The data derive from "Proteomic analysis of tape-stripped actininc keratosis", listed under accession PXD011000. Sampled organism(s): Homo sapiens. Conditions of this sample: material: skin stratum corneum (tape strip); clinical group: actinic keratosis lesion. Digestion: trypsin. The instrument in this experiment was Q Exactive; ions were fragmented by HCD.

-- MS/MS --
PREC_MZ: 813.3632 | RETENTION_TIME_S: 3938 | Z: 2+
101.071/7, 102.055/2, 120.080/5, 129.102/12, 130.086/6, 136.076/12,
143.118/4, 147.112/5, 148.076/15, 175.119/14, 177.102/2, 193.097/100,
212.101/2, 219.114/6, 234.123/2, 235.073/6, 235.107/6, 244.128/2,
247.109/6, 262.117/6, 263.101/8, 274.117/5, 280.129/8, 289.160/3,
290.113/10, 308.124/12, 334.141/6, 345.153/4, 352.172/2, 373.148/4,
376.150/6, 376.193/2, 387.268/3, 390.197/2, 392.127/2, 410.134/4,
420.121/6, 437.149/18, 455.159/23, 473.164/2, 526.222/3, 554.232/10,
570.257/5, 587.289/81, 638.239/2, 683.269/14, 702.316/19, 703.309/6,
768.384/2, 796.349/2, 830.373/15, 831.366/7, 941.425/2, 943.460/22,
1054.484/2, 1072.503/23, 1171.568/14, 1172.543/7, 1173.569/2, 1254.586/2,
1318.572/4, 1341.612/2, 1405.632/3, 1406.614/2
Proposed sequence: (+57.02)-YSM(+15.99)VELQDPNSNR
Confidence: fairly high, 90%
Molecular formula: C66H104N20O26S
Calculated mass: 1624.7151 Da
Mass error: -2.0 ppm
Bonds covered: 11 of 12
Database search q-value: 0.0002
Precursor neutral mass: 1624.712 Da
Order taken from the database: P9-N10
Fragment ions:
101.071 immonium Q
102.055 immonium E
136.076 immonium Y
175.119 y1
193.097 a1
212.101 int PN
219.114 int M(+15.99)V-CO
235.073 int SM(+15.99)
247.109 int M(+15.99)V
280.129 a2
289.160 y2
290.113 b2-H2O
308.124 b2
334.141 int SM(+15.99)V
376.150 int M(+15.99)VE
376.193 y3
437.149 b3-H2O
455.159 b3
554.232 b4
570.257 y5-NH3
587.289 y5
683.269 b5
702.316 y6
796.349 b6
830.373 y7
943.460 y8
1054.484 y9-H2O
1072.503 y9
1171.568 y10
1405.632 y12